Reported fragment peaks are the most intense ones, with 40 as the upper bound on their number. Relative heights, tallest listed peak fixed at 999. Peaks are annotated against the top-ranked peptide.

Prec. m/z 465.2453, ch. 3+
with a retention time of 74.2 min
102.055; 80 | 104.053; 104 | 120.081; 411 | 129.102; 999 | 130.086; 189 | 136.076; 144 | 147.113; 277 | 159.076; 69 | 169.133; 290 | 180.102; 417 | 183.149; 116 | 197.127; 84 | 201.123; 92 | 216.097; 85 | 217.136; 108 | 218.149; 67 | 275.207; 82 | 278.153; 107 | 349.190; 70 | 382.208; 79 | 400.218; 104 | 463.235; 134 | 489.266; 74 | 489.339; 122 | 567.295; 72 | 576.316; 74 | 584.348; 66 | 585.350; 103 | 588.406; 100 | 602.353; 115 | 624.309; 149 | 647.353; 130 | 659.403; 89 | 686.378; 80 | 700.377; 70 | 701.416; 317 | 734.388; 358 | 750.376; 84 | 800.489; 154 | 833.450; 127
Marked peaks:
147.113  y1 +K
278.153  y2 +M
349.190  y3 +A
463.235  y4 +N
576.316  y5 +I
647.353  y6 +A
734.388  y7 +S
833.450  y8 +V
567.295  y11++ +GDK
624.309  b12++
129.102  y1-H2O
130.086  y1-NH3
197.127  b2-CH4SO
400.218  GDKV internal
104.053  M immonium
Candidate: LM(ox)GDKVSAINAMK, 99%
Modified residues: oxidation on M2; Chemical formula: C58H104N16O19S2; Monoisotopic mass: 1392.7105 Da; Mass error: +2.6 ppm; Share of listed intensity explained: 47%; Bonds covered: 9 of 12; From protein: Biotin carboxylase (VC_0295, Q9KV62); Organism: Vibrio cholerae; Measured neutral mass: 1392.714 Da

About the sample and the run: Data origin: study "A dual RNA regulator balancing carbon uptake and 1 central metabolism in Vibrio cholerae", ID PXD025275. Derived from Vibrio cholerae O1 biovar El Tor str. N16961. Cleavage enzyme: trypsin. Acquisition: HCD on Q Exactive Plus.